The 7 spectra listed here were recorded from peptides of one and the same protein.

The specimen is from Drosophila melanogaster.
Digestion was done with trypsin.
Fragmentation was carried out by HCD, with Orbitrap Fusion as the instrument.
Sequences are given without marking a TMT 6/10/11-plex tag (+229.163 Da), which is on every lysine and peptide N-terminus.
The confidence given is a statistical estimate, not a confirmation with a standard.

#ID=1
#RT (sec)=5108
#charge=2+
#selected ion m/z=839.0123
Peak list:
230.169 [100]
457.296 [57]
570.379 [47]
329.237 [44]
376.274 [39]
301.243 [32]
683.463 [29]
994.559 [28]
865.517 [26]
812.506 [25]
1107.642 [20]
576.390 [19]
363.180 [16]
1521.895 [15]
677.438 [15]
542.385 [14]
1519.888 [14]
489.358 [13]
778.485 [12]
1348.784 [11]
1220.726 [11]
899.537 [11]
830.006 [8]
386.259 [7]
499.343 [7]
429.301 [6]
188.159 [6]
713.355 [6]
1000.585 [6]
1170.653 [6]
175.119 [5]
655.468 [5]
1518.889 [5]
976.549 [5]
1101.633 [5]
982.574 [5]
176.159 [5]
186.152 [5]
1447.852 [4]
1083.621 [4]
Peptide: VQLIESTTSLK [0.99]
Peak annotations:
- y1, 376.274
- y2, 489.358
- y3, 576.390
- y4, 677.438
- y5, 778.485
- y6, 865.517
- y7, 994.559
- y8, 1107.642
- y9, 1220.726
- y10, 1348.784
- b1, 329.237
- b2, 457.296
- b3, 570.379
- b4, 683.463
- b5, 812.506
- b6, 899.537
- b7, 1000.585
- b8, 1101.633
- y7-H2O, 976.549
- b7-H2O, 982.574
- b8-H2O, 1083.621
- b9-H2O, 1170.653
- a1, 301.243
- a2, 429.301
- a3, 542.385
- a4, 655.468
- parent-H2O++, 830.006
- cleaved tag, 230.169

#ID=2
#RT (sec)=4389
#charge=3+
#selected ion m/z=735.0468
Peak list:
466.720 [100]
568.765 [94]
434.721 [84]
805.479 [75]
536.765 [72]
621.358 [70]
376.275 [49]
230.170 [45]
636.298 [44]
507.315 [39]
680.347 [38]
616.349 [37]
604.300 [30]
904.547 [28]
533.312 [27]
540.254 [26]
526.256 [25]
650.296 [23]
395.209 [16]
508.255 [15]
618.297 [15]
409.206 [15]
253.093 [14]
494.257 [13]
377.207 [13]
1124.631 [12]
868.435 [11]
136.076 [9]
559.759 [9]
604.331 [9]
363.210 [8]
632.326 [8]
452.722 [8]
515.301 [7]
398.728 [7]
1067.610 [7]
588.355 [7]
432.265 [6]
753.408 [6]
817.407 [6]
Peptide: TTTM(+15.99)HDFGYVALNMK [0.99]
Peak annotations:
- y1, 376.275
- y2, 507.315
- y3, 621.358
- y5, 805.479
- y6, 904.547
- y7, 1067.610
- y8, 1124.631
- b2, 432.265
- b3, 533.312
- b4, 680.347
- b5, 817.407
- b5++, 409.206
- b6++, 466.720
- b7++, 540.254
- b8++, 568.765
- b9++, 650.296
- y3-NH3, 604.331
- b3-H2O, 515.301
- b4-CH4SO, 616.349
- b5-CH4SO, 753.408
- b6-CH4SO, 868.435
- b8-H2O++, 559.759
- int HD, 253.093
- imm(Y), 136.076
- cleaved tag, 230.170

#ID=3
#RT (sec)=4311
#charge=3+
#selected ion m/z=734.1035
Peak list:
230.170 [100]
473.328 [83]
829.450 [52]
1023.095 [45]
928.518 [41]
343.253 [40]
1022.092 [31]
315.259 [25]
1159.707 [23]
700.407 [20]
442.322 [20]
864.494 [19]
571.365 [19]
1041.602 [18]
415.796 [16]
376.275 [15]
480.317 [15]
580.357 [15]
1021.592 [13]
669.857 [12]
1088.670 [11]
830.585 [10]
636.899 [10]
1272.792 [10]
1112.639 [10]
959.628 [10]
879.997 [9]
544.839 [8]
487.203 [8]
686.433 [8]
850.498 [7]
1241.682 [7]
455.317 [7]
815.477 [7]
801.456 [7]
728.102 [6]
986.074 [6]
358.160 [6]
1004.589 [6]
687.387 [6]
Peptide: IVEEEVIAEEKPK [0.99]
Peak annotations:
- y1, 376.275
- y2, 473.328
- y3, 830.585
- y3++, 415.796
- y4, 959.628
- y4++, 480.317
- y5, 1088.670
- y5++, 544.839
- y6, 1159.707
- y6++, 580.357
- y7, 1272.792
- y7++, 636.899
- y8++, 686.433
- y10++, 815.477
- y11++, 879.997
- b1, 343.253
- b2, 442.322
- b3, 571.365
- b4, 700.407
- b5, 829.450
- b6, 928.518
- b7, 1041.602
- b8, 1112.639
- b9, 1241.682
- b11++, 864.494
- y2-H2O, 455.317
- a1, 315.259
- a5, 801.456
- parent-H2O+++, 728.102
- int VEE, 358.160
- int VEEE, 487.203
- int AEEK, 687.387
- cleaved tag, 230.170

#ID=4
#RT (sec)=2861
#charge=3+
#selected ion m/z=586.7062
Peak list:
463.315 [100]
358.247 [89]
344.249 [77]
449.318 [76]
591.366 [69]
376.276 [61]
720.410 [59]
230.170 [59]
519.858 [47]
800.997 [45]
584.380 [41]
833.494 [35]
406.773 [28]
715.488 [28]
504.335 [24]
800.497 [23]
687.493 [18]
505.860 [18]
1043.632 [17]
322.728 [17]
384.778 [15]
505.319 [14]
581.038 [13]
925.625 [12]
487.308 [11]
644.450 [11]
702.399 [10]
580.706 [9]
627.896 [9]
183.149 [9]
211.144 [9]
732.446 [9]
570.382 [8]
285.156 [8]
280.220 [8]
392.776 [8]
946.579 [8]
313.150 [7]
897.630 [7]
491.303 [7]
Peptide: KGAPLLESQK [0.99]
Peak annotations:
- y1, 376.276
- y2, 504.335
- y3, 591.366
- y4, 720.410
- y5, 833.494
- y6, 946.579
- y7, 1043.632
- b2, 644.450
- b2++, 322.728
- b3, 715.488
- b3++, 358.247
- b4++, 406.773
- b5, 925.625
- b5++, 463.315
- b6++, 519.858
- b7++, 584.380
- b8++, 627.896
- y2-NH3, 487.308
- y4-H2O, 702.399
- a3, 687.493
- a5, 897.630
- parent-H2O+++, 580.706
- parent-NH3+++, 581.038
- int PL-CO, 183.149
- int PL, 211.144
- cleaved tag, 230.170

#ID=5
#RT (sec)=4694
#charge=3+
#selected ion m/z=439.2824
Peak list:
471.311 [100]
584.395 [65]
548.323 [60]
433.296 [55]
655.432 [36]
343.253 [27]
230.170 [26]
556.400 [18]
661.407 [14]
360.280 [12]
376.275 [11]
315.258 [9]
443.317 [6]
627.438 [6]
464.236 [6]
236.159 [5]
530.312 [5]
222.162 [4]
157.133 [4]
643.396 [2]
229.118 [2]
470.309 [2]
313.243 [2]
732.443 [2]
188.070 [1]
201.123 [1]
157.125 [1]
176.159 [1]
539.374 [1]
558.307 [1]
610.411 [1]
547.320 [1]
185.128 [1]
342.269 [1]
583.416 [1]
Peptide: IQLAIDGK [0.99]
Peak annotations:
- y1, 376.275
- y2, 433.296
- y3, 548.323
- y4, 661.407
- y5, 732.443
- b1, 343.253
- b2, 471.311
- b3, 584.395
- b4, 655.432
- y3-H2O, 530.312
- y4-H2O, 643.396
- a1, 315.258
- a2, 443.317
- a3, 556.400
- a4, 627.438
- int LA-CO, 157.133
- int LA, 185.128
- int ID-CO, 201.123
- int ID, 229.118
- cleaved tag, 230.170

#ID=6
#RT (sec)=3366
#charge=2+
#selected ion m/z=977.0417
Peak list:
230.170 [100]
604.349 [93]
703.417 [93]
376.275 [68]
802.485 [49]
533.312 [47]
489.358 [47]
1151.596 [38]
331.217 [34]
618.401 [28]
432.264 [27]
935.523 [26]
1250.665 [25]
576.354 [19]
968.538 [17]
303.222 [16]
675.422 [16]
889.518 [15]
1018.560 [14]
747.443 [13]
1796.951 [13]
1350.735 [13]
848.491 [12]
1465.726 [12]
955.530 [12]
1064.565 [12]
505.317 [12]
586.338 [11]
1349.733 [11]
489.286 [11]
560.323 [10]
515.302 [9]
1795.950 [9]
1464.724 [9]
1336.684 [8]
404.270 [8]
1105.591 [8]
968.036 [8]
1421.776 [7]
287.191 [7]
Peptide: TTTAVVSESTEELK [0.99]
Peak annotations:
- y1, 376.275
- y2, 489.358
- y3, 618.401
- y4, 747.443
- y5, 848.491
- y6, 935.523
- y7, 1064.565
- y8, 1151.596
- y9, 1250.665
- y10, 1349.733
- b1, 331.217
- b2, 432.264
- b3, 533.312
- b4, 604.349
- b5, 703.417
- b6, 802.485
- b7, 889.518
- b8, 1018.560
- b9, 1105.591
- b12, 1464.724
- b3-H2O, 515.302
- b4-H2O, 586.338
- a1, 303.222
- a2, 404.270
- a3, 505.317
- a4, 576.354
- a5, 675.422
- parent-H2O++, 968.036
- cleaved tag, 230.170
- parent-H2O++ isotope, 968.538
- y10 isotope, 1350.735
- b12 isotope, 1465.726

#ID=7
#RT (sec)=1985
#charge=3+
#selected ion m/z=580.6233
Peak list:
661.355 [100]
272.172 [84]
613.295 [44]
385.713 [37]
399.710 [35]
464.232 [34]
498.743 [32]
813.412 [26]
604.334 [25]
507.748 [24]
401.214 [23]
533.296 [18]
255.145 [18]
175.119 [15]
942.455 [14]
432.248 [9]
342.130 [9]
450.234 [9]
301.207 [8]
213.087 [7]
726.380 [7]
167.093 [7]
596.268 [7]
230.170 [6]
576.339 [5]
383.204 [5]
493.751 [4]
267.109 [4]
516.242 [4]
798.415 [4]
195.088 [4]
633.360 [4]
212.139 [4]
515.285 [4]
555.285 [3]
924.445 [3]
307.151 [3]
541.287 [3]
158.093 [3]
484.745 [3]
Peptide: AMTAGHESLPDEPR [0.99]
Peak annotations:
- y1, 175.119
- y2, 272.172
- y3, 401.214
- y4, 516.242
- y5, 613.295
- y5++, 307.151
- y6, 726.380
- y7, 813.412
- y8, 942.455
- b1, 301.207
- b2, 432.248
- b3, 533.296
- b4, 604.334
- b5, 661.355
- b6, 798.415
- b6++, 399.710
- b7++, 464.232
- b8++, 507.748
- y1-NH3, 158.093
- y2-NH3, 255.145
- y3-H2O, 383.204
- y5-NH3, 596.268
- y8-H2O, 924.445
- b3-H2O, 515.285
- b8-H2O++, 498.743
- b9-H2O++, 555.285
- a4, 576.339
- a5, 633.360
- int GH-CO, 167.093
- int GH, 195.088
- int PD, 213.087
- int HE, 267.109
- int PDE, 342.130
- cleaved tag, 230.170

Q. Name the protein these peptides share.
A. Titin (sls, Q9I7U4).